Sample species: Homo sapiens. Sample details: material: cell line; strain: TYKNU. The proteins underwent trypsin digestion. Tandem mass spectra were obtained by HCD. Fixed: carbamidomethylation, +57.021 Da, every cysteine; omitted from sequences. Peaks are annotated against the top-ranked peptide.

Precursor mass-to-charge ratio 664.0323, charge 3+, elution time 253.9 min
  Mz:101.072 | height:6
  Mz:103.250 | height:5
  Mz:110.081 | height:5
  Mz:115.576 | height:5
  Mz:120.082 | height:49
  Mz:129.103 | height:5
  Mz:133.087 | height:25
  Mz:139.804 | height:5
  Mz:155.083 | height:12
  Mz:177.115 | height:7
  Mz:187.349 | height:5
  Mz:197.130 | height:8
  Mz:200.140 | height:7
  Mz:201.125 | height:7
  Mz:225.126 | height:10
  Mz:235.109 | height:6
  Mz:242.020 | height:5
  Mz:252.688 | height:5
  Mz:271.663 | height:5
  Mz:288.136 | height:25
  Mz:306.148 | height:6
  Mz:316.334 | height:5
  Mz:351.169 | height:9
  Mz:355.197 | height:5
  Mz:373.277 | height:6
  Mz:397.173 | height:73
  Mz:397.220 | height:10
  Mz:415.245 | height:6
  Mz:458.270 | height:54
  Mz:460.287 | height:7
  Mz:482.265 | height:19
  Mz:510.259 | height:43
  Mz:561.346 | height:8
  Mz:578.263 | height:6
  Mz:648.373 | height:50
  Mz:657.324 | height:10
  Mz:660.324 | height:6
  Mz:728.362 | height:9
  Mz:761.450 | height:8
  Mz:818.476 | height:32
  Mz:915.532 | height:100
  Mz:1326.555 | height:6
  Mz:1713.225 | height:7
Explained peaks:
| m/z | ion |
|---|---|
| 460.29 | y4 |
| 561.35 | y5 +T |
| 648.37 | y6 +S |
| 761.45 | y7 +I |
| 818.48 | y8 +G |
| 915.53 | y9 +P |
| 458.27 | y9++ |
| 225.13 | b2 +(pyro)-QL |
| 397.17 | b4 +GD |
| 510.26 | b5 +L |
| 657.32 | b6 +F |
| 728.36 | b7 +A |
| 197.13 | a2 |
| 482.27 | a5 |
| 155.08 | internal-PG |
| 201.13 | internal-IS |
| 235.11 | internal-SF |
| 288.14 | internal-FAS-H2O |
| 306.15 | internal-FAS |
| 355.20 | internal-PGIS |
| 101.07 | Imm-Q |
| 120.08 | Imm-F |
Best match: (pyro)-QLGDLFASFLPGISTALTR
Confidence: 99%
PTMs: cyclisation to pyroglutamate on the N-terminus | Chemical formula: C92H144N22O27 | Monoisotopic mass: 1989.0571 Da | Error: +9.0 ppm | Matched intensity: 79% | Cleavages seen: 11 of 18 | Observed mass: 1989.075 Da